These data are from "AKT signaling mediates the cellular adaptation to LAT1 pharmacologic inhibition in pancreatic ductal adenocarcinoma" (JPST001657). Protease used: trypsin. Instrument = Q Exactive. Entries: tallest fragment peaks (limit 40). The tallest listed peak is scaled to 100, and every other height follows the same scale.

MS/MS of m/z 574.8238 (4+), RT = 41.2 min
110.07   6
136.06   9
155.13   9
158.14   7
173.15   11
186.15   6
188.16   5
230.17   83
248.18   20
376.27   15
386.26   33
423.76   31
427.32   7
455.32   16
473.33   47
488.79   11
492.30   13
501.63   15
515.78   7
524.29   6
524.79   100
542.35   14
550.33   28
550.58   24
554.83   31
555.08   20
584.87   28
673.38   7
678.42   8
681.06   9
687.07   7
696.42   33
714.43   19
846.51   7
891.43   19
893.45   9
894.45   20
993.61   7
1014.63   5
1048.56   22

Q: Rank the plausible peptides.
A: (tmt)-SK(tmt)GDSDPK(tmt)PGS(ph)PK(tmt)
Conf.: 0.90
Alternatives: (tmt)-SK(tmt)GDS(ph)DPK(tmt)PGSPK(tmt) (prob. 0.10)

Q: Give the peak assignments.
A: 376.27: y(1) | 473.33: y(2) | 846.51: b(4) | 423.76: b(4)^2 | 1048.56: b(6) | 524.79: b(6)^2 | 501.63: b(8)^3 | 455.32: y(2)-18 | 542.35: y(3)-98 | 696.42: y(5)-98 | 515.78: b(6)-18^2 | 550.33: precursor-98^4 | 230.17: tag ion | 550.58: precursor-98^4 13C

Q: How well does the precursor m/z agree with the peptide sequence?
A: Referenced to the computed m/z of 574.8235, the error is +0.6 ppm.